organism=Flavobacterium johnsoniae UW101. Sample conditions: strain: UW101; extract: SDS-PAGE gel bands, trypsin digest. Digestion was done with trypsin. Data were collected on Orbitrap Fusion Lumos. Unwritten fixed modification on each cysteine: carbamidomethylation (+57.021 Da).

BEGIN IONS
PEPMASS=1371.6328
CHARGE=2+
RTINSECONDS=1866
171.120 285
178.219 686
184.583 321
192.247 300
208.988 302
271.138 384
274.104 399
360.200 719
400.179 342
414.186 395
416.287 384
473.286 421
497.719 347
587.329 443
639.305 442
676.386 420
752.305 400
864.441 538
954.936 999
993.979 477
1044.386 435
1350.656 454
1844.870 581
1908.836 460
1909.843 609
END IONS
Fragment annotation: y4 (360.200), y5 +L (473.286), y6 +N (587.329), b3 +TDG (274.104), y9-CH4SO (864.441), y14-CH4SO (1350.656), b7-H2O (639.305), NVG internal (271.138)
Candidate peptides:
1) TDGLNVGLPEGQM(+15.99)GNSEVGHM(+15.99)NLGAGR [60%]
Neutral mass: 2741.251 Da